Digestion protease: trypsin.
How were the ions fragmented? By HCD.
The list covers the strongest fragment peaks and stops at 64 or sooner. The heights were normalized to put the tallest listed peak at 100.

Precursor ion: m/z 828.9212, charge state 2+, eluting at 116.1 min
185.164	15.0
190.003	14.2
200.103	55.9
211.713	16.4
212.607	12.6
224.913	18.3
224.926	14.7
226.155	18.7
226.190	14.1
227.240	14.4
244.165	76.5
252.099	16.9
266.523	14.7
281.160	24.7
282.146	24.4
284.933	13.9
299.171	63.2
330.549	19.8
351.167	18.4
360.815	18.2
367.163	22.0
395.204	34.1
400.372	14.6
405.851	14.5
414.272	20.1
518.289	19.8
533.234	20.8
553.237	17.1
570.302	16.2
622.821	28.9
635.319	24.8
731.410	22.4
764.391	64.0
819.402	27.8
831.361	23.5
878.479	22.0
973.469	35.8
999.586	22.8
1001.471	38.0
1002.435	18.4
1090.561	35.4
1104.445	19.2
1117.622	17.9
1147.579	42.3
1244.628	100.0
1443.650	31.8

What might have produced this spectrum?
QAVNPGPDFGPYGLPK, secure, 99%

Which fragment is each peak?
b2 = 200.103, y2-18 = 226.155, y2 = 244.165, b3-18 = 281.160, b3-17 = 282.146, b3 = 299.171, int PGPD = 367.163, b4-18 = 395.204, y4 = 414.272, y12^2+ = 622.821, y7 = 731.410, y8 = 878.479, y10 = 1090.561, y11 = 1147.579, y12 = 1244.628

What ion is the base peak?
Peak m/z 1244.628 -> y12: the last 12 residues (PGPDFGPYGLPK), charge 1+.

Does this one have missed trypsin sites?
The peptide contains none.